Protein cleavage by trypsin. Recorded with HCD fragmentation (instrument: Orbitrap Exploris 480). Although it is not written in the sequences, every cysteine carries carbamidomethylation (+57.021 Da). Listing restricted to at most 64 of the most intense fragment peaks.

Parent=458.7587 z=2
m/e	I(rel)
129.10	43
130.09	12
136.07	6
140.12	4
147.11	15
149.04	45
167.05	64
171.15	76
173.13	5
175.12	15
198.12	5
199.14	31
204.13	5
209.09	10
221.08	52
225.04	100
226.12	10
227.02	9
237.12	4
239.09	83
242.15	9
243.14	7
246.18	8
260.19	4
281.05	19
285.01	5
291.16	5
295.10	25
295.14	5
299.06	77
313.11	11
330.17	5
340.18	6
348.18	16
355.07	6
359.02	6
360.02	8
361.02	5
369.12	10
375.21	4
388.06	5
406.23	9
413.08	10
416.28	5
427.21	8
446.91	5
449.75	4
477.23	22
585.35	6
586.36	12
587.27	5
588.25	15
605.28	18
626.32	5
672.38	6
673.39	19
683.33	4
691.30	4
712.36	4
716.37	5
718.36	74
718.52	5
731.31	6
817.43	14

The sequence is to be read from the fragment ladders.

A neutral mass of 915.503 Da follows from the precursor at m/z 458.7587 with charge 2+.

For the y series, read from the C-terminus and start from water plus a proton (19.018):
y1 147.11: +128.09 = K
y2 204.13: +57.02 = G
y3 291.16: +87.03 = S
y4 348.18: +57.02 = G
y5 477.23: +129.05 = E
y6 605.28: +128.05 = Q
y7 718.36: +113.08 = L/I
y8 817.43: +99.07 = V
Gap from the last y ion to MH+: 99.08 = V

The assignment is VVLQEGSGK, and calculation gives its mass as 915.503 Da. These steps cannot tell L from I.

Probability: 99%
Assigned peaks: 129.10 = y1-H2O; 130.09 = y1-NH3; 147.11 = y1; 171.15 = a2; 199.14 = b2; 204.13 = y2; 291.16 = y3; 330.17 = y4-H2O; 348.18 = y4; 449.75 = precursor-H2O(2+); 477.23 = y5; 587.27 = y6-H2O; 588.25 = y6-NH3; 605.28 = y6; 718.36 = y7; 817.43 = y8